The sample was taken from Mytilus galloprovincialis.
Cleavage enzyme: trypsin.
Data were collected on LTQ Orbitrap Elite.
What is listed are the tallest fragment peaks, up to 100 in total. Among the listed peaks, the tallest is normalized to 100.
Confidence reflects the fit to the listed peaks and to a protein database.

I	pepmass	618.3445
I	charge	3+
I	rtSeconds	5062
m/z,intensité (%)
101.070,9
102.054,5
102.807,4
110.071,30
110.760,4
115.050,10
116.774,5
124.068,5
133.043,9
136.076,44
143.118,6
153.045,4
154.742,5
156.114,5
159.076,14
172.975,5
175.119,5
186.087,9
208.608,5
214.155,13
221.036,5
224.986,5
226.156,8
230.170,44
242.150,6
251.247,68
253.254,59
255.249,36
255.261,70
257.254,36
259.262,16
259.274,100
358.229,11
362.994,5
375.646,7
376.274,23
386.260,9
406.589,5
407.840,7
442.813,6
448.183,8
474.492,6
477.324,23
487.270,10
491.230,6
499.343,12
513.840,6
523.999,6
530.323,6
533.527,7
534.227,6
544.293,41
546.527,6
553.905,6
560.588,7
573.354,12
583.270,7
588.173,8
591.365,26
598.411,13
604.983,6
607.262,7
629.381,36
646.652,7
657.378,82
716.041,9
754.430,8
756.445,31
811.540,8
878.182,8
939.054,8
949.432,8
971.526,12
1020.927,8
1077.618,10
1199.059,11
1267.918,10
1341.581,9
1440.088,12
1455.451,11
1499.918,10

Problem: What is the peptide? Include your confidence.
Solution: (tmt)-QEGLVTGGQYNTK(tmt)
Certainty: 99%

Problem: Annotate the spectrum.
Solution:
ion	m/z
imm. Q	101.070
imm. E	102.054
imm. Y	136.076
cleaved tag	230.170
b1	358.229
y1	376.274
y2	477.324
b2	487.270
b3	544.293
y3-H2O	573.354
y3	591.365
a4	629.381
b4	657.378
y4	754.430
b5	756.445

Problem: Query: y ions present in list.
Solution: y1, y2, y3 and y4.